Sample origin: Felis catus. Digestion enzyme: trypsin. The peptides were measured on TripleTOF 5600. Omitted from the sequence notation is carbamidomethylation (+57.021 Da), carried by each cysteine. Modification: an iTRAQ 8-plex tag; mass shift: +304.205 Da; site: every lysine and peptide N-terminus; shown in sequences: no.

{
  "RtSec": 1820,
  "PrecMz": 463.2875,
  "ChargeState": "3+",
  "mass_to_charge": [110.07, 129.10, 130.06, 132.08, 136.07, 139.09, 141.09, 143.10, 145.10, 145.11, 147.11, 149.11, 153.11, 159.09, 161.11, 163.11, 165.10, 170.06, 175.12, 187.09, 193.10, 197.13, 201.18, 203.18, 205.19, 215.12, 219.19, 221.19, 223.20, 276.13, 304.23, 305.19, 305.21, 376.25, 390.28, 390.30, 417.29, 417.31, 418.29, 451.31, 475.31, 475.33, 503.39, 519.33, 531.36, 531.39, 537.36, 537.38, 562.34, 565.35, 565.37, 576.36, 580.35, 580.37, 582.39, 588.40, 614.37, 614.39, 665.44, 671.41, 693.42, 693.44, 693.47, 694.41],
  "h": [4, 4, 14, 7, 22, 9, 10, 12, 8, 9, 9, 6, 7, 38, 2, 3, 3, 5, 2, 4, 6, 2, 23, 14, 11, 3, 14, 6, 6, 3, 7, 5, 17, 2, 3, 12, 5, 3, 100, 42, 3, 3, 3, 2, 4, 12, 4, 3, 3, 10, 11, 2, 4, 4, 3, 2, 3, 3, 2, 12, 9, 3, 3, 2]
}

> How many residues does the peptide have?
Peptide length = 7 residues.

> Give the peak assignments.
418.29 b1 | 451.31 y1 | 136.07 Imm-Y | 305.21 cleaved tag | 531.39 b2 | 671.41 y3 | 390.30 a1 | 503.39 a2 | 614.39 y2 | 588.40 b3

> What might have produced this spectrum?
- LLGEGYK [0.99]

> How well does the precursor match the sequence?
Using the theoretical m/z of 463.2850, one obtains an error of +5.4 ppm.